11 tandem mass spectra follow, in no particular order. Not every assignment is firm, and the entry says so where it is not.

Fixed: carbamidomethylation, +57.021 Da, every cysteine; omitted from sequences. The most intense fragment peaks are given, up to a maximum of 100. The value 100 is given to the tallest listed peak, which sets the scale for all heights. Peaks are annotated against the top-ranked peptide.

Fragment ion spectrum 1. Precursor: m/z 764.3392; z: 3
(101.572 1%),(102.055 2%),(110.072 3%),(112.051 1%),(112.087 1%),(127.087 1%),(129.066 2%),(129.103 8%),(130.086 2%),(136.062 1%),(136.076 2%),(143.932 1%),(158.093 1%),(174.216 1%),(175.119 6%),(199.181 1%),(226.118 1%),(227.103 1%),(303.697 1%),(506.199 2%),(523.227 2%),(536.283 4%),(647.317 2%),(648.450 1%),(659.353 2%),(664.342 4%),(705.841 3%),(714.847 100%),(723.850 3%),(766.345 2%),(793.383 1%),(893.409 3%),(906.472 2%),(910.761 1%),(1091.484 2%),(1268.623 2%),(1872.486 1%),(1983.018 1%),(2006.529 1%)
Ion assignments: no ion series assigned
Possible identities: not identified
Neutral mass: 2289.996 Da

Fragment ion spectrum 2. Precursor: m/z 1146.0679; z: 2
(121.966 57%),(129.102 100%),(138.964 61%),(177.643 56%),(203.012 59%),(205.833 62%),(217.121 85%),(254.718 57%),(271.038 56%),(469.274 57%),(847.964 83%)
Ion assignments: no ion series assigned
Possible identities: not identified
Neutral mass: 2290.121 Da

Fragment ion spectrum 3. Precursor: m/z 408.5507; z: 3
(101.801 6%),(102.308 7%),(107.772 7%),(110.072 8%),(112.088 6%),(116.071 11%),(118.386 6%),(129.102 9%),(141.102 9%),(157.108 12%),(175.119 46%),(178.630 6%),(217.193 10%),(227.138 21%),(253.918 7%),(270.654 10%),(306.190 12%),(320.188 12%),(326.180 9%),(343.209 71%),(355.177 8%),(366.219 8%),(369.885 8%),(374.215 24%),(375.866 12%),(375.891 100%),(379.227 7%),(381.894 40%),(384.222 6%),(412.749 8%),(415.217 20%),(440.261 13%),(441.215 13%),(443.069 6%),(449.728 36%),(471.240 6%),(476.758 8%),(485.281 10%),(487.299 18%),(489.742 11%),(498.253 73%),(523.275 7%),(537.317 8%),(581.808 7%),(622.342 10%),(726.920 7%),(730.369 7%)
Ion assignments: [(175.119, "y1+"), (374.215, "y3+"), (487.299, "y4+"), (157.108, "b2++"), (485.281, "y9-H3PO4++"), (227.138, "b4-H3PO4++"), (270.654, "b5-H3PO4++"), (320.188, "b6-H3PO4++"), (375.891, "prec-H3PO4+++"), (112.088, "imm R-NH3")]
Possible identities:
#1 RRAS[Phospho]SVLAQR (high)
#2 RRASS[Phospho]VLAQR (very low)
The peaks do not settle the modification site.
Modified residues: phosphorylation on S4; Calculated monoisotopic mass: 1222.6296 Da; Source protein: Etoposide-induced protein 2.4 homolog (EI24, O14681); Neutral mass: 1222.630 Da

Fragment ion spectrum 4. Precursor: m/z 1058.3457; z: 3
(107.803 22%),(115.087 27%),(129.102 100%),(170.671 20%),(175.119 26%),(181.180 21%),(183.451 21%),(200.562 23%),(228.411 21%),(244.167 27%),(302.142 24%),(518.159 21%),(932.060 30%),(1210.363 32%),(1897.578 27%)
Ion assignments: no ion series assigned
Possible identities: none found
Neutral mass: 3172.015 Da

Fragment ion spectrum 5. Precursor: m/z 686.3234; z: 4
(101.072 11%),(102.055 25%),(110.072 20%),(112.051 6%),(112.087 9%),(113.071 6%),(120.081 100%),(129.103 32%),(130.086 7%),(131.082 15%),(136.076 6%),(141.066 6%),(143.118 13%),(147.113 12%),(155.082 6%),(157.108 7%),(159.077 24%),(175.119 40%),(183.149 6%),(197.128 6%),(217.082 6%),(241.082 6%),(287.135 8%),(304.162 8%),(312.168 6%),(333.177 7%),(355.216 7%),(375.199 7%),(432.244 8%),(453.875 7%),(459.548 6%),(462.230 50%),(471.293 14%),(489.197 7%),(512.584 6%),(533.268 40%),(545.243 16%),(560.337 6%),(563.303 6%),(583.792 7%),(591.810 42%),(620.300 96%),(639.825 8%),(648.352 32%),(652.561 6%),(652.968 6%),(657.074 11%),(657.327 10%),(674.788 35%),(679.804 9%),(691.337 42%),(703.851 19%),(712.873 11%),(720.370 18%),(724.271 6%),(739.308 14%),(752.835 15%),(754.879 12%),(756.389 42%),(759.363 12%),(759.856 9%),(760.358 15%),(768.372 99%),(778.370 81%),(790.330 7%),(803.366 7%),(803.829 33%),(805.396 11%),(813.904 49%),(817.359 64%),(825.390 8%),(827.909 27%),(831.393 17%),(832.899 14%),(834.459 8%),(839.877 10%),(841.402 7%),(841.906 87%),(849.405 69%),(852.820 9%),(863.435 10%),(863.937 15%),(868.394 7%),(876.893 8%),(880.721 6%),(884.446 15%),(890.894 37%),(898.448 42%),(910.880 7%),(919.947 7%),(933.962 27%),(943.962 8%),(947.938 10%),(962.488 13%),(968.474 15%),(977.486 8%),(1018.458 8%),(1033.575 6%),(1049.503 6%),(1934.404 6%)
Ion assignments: [(175.119, "y1+"), (304.162, "y2+"), (375.199, "y3+"), (462.230, "y4+"), (533.268, "y5+"), (620.300, "y6+"), (691.337, "y7+"), (778.370, "y8+"), (849.405, "y9+"), (962.488, "y10+"), (752.835, "b12++"), (817.359, "b13++"), (545.243, "b13+++"), (890.894, "b14++"), (157.108, "y1-H2O+"), (287.135, "y2-NH3+"), (760.358, "y8-H2O+"), (831.393, "y9-H2O+"), (639.825, "b11-H3PO4++"), (679.804, "b11-H2O++"), (703.851, "b12-H3PO4++"), (768.372, "b13-H3PO4++"), (841.906, "b14-H3PO4++"), (898.448, "b15-H3PO4++"), (933.962, "b16-H3PO4++"), (977.486, "b17-H3PO4++"), (131.082, "int AS-CO"), (141.066, "int AS-H2O"), (159.077, "int AS"), (101.072, "imm Q"), (102.055, "imm E"), (112.087, "imm R-NH3"), (120.081, "imm F")]
Possible identities:
#1 SKS[Phospho]RDRFFQGSQEFLASASASAER (low)
#2 S[Phospho]KSRDRFFQGSQEFLASASASAER (very low)
#3 SKSRDRFFQGS[Phospho]QEFLASASASAER (very low)
The peaks do not settle the modification site.
Source protein: Zinc finger CCCH-type antiviral protein 1 (ZC3HAV1, Q7Z2W4); Neutral mass: 2741.264 Da

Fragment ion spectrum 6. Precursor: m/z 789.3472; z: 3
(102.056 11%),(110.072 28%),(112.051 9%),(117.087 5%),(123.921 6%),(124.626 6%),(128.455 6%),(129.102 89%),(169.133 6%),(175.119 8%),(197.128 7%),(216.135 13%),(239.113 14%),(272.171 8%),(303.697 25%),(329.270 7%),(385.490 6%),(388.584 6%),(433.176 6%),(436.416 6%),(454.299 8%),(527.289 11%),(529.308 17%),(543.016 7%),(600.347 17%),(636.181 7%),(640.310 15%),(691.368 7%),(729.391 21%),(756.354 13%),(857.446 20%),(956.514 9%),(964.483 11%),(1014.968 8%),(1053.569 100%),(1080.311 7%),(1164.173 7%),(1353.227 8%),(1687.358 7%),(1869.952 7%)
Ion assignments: no ion series assigned
Possible identities: unassigned
Neutral mass: 2365.020 Da

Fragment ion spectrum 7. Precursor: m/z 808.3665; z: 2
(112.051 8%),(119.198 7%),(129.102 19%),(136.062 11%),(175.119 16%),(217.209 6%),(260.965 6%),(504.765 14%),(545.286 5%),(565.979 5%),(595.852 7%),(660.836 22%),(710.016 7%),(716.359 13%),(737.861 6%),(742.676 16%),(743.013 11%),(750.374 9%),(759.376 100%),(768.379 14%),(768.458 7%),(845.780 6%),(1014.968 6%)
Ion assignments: no ion series assigned
Possible identities: none found
Neutral mass: 1614.718 Da

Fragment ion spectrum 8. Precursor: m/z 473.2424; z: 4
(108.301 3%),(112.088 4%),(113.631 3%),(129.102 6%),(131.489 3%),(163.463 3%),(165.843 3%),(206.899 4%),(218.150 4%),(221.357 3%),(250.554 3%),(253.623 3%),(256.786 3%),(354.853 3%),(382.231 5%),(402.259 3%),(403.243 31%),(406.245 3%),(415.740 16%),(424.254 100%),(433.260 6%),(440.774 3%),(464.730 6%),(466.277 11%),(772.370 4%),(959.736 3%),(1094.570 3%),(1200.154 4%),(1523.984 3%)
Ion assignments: no ion series assigned
Possible identities: unidentified
Neutral mass: 1888.940 Da

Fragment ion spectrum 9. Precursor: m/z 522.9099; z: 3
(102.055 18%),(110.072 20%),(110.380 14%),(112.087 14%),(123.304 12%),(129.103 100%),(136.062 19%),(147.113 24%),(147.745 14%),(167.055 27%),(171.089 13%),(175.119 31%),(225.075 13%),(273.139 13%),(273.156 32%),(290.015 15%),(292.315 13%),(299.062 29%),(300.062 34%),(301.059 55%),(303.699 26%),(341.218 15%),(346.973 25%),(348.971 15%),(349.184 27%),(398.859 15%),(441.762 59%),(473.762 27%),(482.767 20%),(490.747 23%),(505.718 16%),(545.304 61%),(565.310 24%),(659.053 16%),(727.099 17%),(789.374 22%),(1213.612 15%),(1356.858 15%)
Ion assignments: no ion series assigned
Possible identities: unassigned
Neutral mass: 1565.708 Da

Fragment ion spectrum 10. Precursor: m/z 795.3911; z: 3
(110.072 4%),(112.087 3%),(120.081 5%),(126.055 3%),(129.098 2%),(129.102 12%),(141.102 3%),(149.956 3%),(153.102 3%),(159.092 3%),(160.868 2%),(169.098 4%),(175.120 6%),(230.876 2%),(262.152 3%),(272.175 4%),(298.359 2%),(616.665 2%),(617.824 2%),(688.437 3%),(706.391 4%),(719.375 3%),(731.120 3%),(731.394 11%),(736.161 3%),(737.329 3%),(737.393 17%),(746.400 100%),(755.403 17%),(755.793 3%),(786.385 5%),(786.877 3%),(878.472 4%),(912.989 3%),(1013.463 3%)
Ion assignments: no ion series assigned
Possible identities: unknown
Neutral mass: 2383.151 Da

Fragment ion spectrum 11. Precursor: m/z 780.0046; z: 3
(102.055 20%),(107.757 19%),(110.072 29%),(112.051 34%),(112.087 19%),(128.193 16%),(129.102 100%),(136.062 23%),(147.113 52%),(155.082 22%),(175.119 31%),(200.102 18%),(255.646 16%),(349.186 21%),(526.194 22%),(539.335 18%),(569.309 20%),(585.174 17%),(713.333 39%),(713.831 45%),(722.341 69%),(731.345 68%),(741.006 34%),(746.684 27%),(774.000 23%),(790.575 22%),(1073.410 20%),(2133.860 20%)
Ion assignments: no ion series assigned
Possible identities: unidentified
Neutral mass: 2336.992 Da

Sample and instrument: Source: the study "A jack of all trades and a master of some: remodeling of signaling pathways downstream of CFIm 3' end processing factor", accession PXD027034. The analysed material came from Homo sapiens. Instrument = Q Exactive HF.